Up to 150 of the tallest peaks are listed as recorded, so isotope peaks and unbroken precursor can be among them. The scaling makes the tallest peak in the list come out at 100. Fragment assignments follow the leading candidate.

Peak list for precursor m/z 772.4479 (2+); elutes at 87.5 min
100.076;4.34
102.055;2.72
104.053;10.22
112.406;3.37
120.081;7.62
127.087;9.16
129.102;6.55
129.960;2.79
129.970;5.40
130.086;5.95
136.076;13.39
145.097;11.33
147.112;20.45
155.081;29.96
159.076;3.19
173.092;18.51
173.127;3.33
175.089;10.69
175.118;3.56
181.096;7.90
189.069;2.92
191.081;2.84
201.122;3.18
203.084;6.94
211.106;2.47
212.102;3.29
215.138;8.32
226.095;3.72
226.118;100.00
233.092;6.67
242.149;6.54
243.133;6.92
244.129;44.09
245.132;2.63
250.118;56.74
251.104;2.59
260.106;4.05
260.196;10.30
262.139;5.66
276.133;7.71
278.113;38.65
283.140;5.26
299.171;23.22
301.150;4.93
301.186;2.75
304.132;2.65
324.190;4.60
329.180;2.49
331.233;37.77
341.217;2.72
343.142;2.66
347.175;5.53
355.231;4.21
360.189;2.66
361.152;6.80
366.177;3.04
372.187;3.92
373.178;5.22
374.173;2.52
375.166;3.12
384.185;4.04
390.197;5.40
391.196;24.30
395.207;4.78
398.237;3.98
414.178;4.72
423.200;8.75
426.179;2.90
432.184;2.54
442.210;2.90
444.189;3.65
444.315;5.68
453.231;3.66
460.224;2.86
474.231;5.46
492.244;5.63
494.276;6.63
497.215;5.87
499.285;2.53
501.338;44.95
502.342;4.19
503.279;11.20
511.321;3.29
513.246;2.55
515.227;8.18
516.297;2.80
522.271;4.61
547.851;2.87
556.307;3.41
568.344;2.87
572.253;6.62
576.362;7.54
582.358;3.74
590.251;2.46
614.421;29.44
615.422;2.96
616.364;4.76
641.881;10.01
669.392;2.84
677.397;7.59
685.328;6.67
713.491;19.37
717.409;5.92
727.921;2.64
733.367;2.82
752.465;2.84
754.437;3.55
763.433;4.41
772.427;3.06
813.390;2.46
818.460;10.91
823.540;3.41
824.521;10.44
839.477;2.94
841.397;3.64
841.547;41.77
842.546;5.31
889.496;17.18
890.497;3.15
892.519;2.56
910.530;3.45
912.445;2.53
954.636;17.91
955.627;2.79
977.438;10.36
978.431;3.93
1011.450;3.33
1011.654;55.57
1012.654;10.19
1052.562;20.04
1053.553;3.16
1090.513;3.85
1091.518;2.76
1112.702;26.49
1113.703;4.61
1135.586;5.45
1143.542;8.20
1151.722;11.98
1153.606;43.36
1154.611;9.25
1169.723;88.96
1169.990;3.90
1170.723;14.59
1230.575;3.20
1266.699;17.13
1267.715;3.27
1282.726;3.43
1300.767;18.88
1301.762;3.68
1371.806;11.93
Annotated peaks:
226.118,b3-H2O
1169.723,y12
1011.654,y10
501.338,y5
244.129,b3
841.547,y8
331.233,y3
155.081,b2-H2O
614.421,y6
1112.702,y11
299.171,int GIQ
147.112,y1
713.491,y7
1300.767,y13
173.092,b2
954.636,y9
1170.723,y12 13C
1151.722,y12-H2O
1371.806,y14
145.097,a2
175.089,int AM-CO
824.521,y8-NH3
260.196,y2
104.053,imm M
1012.654,y10 13C
641.881,y13-H2O++
515.227,b6-H2O
677.397,y14-H2O++
576.362,y12-H2O++
203.084,int AM
361.152,int TAMG
685.328,b8-H2O
572.253,b7-H2O
129.102,y1-H2O
242.149,int IQ
130.086,y1-NH3
444.315,y4
347.175,a4
842.546,y8 13C
414.178,b5-H2O
1113.703,y11 13C
763.433,parent-H2O++
355.231,int IGIA
502.342,y5 13C
260.106,int AMG
398.237,int GIQV
1301.762,y13 13C
159.076,int GT
375.166,b4
615.422,y6 13C
189.069,int MG
547.851,y11-H2O++
341.217,int IQV
304.132,int TAM
727.921,y15-H2O++
245.132,b3 13C
329.180,int GTGI
813.390,b9-H2O
ID: ATAMGTGIQVIGIALK, probability 0.99
Share of listed intensity explained: 59% | Source protein: Phthiocerol/phthiodiolone dimycocerosyl transferase C-terminal domain-containing protein (AXG93_1080s1000, A0A176W3S9) | Residues: 18-33 | Organism: Marchantia polymorpha | Neutral mass: 1542.881 Da | Stretches of unproven order: A1-T2
Likely interfering peptide: NYITYATTLLQDK (2+), giving y2 262.139, b2 278.113, y3 390.197, b3 391.196, b4 492.244, y4 503.279, y5 616.364, y6 717.409, y7 818.460, y8 889.496, y9 1052.562, y10 1153.606, b10 1154.611, y11 1266.699

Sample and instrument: In terms of species, the sample is from Marchantia polymorpha. Digest: trypsin. Instrument: Q Exactive Plus, HCD.